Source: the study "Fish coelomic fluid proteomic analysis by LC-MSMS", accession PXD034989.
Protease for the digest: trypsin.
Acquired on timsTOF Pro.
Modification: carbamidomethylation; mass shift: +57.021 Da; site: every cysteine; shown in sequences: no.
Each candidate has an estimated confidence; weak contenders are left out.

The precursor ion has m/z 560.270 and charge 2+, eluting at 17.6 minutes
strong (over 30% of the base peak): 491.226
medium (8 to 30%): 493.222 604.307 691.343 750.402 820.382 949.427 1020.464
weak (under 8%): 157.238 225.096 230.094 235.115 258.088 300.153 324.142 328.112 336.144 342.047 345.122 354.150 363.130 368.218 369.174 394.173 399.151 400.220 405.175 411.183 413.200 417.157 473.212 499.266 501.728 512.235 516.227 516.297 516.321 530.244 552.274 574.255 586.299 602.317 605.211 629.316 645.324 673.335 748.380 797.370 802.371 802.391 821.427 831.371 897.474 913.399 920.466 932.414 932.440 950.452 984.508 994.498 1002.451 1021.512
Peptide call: VAEESIPCSK
Probability: 99%
PTMs: only the fixed ones; Molecular formula: C46H78N12O18S; Monoisotopic mass: 1118.5278 Da; Bonds covered: 7 of 9; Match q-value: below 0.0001; Source protein: Insulin like growth factor binding protein acid labile subunit (igfals, A0A8C9WZS8); Order not shown by the fragments: C8-K10
Fragment annotation: internal-PC-28 = 230.094 | internal-PC = 258.088 | b3 = 300.153 | internal-PCS = 345.122 | y3 = 394.173 | b4-18 = 411.183 | internal-AEES = 417.157 | y4-18 = 473.212 | y4 = 491.226 | y9-18(2+) = 501.728 | b5 = 516.227 | y5-18 = 586.299 | y5 = 604.307 | b6 = 629.316 | y6-18 = 673.335 | y6 = 691.343 | y7-18 = 802.371 | y7 = 820.382 | y8 = 949.427 | y9-18 = 1002.451 | y9 = 1020.464